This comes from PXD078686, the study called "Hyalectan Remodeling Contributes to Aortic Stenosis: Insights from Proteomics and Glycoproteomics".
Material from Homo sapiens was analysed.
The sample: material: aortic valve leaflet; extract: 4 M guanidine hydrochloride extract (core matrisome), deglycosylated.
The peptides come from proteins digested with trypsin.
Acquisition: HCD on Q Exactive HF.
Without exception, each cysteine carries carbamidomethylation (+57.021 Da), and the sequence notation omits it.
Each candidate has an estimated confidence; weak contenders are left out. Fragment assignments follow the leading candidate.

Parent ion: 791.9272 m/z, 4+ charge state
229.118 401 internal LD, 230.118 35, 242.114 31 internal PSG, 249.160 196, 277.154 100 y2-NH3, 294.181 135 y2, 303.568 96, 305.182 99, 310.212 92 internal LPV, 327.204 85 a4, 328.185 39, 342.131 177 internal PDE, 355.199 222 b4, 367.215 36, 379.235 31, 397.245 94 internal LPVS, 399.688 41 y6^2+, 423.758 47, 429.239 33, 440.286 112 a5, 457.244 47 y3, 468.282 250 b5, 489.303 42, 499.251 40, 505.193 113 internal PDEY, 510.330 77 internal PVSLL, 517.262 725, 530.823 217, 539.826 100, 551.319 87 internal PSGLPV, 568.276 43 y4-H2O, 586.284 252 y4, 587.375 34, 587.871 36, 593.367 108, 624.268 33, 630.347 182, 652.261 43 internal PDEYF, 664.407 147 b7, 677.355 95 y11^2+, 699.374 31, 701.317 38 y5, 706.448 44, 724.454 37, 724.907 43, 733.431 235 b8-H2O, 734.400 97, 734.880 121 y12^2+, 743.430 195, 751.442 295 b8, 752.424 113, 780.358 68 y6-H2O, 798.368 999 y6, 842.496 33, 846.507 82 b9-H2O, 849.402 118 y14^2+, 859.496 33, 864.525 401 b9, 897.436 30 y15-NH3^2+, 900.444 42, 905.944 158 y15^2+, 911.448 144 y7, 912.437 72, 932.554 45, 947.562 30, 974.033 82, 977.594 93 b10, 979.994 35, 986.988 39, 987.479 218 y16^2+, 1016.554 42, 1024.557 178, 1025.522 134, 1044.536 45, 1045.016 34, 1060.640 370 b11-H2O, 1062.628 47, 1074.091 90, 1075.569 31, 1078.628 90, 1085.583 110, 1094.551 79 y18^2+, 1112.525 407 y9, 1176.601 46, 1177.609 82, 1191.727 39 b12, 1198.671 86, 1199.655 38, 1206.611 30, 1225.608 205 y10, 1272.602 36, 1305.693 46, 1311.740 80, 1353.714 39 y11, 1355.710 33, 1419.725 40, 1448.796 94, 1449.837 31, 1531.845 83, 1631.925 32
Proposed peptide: LPSGLPVSLLTLYLDNN[Deamidated]KISNIPDEYFK (prob. 0.70) / LPSGLPVSLLTLYLDN[Deamidated]NKISNIPDEYFK (prob. 0.30)
The peaks do not settle the modification site.
Organism: Homo sapiens
Neutral mass: 3163.680 Da